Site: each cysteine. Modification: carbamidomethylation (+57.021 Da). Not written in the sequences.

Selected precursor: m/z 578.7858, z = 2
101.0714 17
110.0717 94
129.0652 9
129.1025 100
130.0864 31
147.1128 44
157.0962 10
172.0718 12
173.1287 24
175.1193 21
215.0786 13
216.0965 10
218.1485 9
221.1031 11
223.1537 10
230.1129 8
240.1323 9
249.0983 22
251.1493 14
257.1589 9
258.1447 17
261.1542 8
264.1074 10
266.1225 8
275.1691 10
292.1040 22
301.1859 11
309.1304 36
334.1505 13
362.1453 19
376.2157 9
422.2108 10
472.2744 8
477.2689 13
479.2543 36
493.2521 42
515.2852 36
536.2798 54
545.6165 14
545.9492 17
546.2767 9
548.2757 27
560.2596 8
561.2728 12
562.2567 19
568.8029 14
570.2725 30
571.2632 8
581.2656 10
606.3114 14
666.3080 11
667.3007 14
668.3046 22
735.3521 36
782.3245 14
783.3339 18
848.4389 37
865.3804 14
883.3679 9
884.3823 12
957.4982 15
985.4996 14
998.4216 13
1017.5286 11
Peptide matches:
* [Carbamyl]-QHLEETTQK 99%
Formula: C47H77N15O19 | Calculated monoisotopic mass: 1155.5520 Da | Matched intensity: 49% | Protein: Nucleoprotein TPR (TPR, P12270) | Position in protein: 1111-1119 | Neutral mass: 1155.557 Da
Ions assigned: 101.0714 = imm(Q), 110.0717 = imm(H), 129.1025 = y1-18, 130.0864 = y1-17, 147.1128 = y1, 172.0718 = b1, 257.1589 = y2-18, 258.1447 = y2-17, 275.1691 = y2, 292.1040 = b2-17, 309.1304 = b2, 376.2157 = y3, 422.2108 = b3, 477.2689 = y4, 493.2521 = y8^2, 570.2725 = prec-17^2, 606.3114 = y5, 735.3521 = y6, 848.4389 = y7, 865.3804 = b7-17, 985.4996 = y8

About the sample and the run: The material is from Homo sapiens. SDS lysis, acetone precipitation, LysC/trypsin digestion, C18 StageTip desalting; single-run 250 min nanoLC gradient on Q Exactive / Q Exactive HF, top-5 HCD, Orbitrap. Sample details: material: cell line; strain: SNU119. Proteolytic enzyme: trypsin. Fragmentation: HCD.